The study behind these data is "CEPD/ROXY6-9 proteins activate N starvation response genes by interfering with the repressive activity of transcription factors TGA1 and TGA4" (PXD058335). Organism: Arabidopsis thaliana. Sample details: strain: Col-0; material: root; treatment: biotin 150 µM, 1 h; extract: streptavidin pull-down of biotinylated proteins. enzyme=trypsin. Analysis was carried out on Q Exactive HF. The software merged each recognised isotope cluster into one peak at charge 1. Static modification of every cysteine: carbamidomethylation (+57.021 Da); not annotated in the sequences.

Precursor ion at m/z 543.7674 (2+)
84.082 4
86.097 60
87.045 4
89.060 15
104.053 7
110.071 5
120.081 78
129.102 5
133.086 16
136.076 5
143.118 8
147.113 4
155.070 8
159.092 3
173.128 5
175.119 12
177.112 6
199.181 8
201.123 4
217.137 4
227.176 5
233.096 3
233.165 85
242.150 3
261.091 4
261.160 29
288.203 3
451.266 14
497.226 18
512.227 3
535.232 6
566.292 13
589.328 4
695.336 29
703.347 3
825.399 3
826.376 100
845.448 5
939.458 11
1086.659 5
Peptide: FLMEDLYR
Probability: 0.99
Next best: none close
Modified residues: none
Monoisotopic mass: 1085.5216 Da
Bond coverage: 6 of 7
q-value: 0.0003
Observed mass: 1085.520 Da
Marked peaks: 86.097 = immonium L/I, 104.053 = immonium M, 120.081 = immonium F, 136.076 = immonium Y, 175.119 = y1, 233.096 = int(ME-CO), 233.165 = a2, 261.091 = int(ME), 261.160 = b2, 451.266 = y3, 566.292 = y4, 695.336 = y5, 826.376 = y6, 939.458 = y7